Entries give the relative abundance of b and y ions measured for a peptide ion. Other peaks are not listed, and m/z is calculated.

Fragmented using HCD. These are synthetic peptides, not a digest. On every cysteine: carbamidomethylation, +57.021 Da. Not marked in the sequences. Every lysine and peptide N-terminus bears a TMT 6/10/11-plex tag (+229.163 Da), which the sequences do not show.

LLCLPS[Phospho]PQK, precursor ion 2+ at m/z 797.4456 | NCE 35
- 343.2543 | 51 "b1"
- 376.2757 | 49 "y1"
- 456.3383 | 37 "b2"
- 504.3343 | 5 "y2"
- 601.3871 | 100 "y3"
- 616.3690 | 81 "b3"
- 729.4531 | 82 "b4"
- 865.4382 | 5 "y5"

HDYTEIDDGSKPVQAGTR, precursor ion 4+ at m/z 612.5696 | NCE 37
- 175.1190 | 23 "y1"
- 184.1182 | 5 "b1^2"
- 241.6317 | 9 "b2^2"
- 323.1633 | 18 "b3^2"
- 333.1881 | 5 "y3"
- 367.2291 | 11 "b1"
- 373.6872 | 11 "b4^2"
- 404.2252 | 9 "y4"
- 438.2085 | 16 "b5^2"
- 482.2561 | 52 "b2"
- 532.2838 | 11 "y5"
- 543.3351 | 7 "y8^2"
- 552.2640 | 5 "b7^2"
- 586.8511 | 9 "y9^2"
- 615.3618 | 73 "y10^2"
- 631.3522 | 5 "y6"
- 645.3194 | 23 "b3"
- 672.8753 | 55 "y11^2"
- 728.4050 | 36 "y7"
- 730.3887 | 100 "y12^2"
- 746.3671 | 23 "b4"
- 786.9308 | 39 "y13^2"
- 851.4521 | 20 "y14^2"
- 860.4332 | 2 "b11^2"
- 875.4097 | 43 "b5"
- 901.9760 | 5 "y15^2"

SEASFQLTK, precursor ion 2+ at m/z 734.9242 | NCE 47
- 317.2022 | 70 "b1"
- 376.2757 | 50 "y1"
- 446.2448 | 100 "b2"
- 477.3234 | 34 "y2"
- 517.2819 | 53 "b3"
- 590.4075 | 15 "y3"
- 604.3140 | 62 "b4"
- 718.4661 | 4 "y4"
- 751.3824 | 20 "b5"
- 865.5345 | 3 "y5"
- 879.4410 | 18 "b6"
- 952.5665 | 2 "y6"
- 992.5250 | 2 "b7"
- 1023.6036 | 1 "y7"

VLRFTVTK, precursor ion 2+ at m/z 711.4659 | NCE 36
- 329.2386 | 49 "b1"
- 376.2757 | 100 "y1"
- 442.3227 | 21 "b2"
- 477.3234 | 41 "y2"
- 490.8082 | 10 "y6^2"
- 547.3502 | 13 "y7^2"
- 576.3918 | 18 "y3"
- 598.4238 | 28 "b3"
- 677.4395 | 28 "y4"
- 745.4922 | 8 "b4"
- 824.5079 | 56 "y5"
- 846.5399 | 8 "b5"
- 945.6083 | 10 "b6"
- 980.6090 | 8 "y6"
- 1046.6560 | 15 "b7"
- 1093.6931 | 15 "y7"

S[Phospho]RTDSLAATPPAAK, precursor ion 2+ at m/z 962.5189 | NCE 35
- 376.2757 | 38 "y1"
- 447.3128 | 19 "y2"
- 518.3500 | 5 "y3"
- 615.4027 | 18 "y4"
- 712.4555 | 100 "y5"
- 764.4382 | 4 "y13^2"
- 813.5032 | 13 "y6"
- 884.5403 | 7 "y7"
- 955.5774 | 6 "y8"
- 1068.6615 | 2 "y9"
- 1155.6935 | 15 "y10"
- 1270.7205 | 1 "y11"
- 1371.7681 | 1 "y12"